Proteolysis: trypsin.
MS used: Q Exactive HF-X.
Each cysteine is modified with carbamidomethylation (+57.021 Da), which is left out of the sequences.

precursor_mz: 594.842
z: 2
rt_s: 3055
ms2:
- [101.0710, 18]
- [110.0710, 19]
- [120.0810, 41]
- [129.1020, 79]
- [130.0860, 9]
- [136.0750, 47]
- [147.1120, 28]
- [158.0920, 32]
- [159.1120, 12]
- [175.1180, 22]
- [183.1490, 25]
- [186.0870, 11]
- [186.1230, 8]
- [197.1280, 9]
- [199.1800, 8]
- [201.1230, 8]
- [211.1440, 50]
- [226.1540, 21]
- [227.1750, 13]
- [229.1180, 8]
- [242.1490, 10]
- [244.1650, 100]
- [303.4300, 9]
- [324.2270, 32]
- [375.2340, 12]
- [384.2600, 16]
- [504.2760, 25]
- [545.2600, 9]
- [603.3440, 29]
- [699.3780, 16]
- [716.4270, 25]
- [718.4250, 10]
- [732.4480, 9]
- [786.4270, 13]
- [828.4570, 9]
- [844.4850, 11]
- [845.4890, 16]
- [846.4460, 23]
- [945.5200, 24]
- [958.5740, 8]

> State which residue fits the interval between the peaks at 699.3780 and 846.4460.
A gap of 147.0680 fits phenylalanine (F), residue mass 147.0684.

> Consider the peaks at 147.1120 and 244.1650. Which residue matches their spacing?
The gap equals 97.0530 and corresponds to proline (P), which has a residue mass of 97.0528.

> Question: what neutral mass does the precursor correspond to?
First m/z − 1.00728, then × 2: 1187.669 Da.

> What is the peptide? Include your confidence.
KGWVDLFVPK
Probability: 0.99

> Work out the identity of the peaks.
- 244.17: y2
- 129.10: y1-H2O
- 120.08: immonium F
- 147.11: y1
- 945.52: b8
- 846.45: b7
- 226.15: y2-H2O
- 699.38: b6
- 130.09: y1-NH3
- 186.12: b2